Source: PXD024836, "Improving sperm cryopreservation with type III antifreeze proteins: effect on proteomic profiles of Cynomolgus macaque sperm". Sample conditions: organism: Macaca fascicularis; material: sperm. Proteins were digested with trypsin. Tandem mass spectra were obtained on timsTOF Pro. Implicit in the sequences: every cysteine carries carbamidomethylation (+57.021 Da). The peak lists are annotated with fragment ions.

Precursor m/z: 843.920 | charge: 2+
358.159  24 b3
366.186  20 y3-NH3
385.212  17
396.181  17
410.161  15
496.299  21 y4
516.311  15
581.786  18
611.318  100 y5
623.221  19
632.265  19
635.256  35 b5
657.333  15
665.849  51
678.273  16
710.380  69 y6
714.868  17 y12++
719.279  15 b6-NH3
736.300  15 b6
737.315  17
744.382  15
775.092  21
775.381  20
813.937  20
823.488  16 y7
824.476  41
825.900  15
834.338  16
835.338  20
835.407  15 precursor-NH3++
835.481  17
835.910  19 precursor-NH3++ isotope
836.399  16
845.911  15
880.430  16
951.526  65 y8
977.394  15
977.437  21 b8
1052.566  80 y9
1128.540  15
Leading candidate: [Formyl]-TEVNYTQLVDLHAR
Confidence: unlikely
Observed mass: 1685.825 Da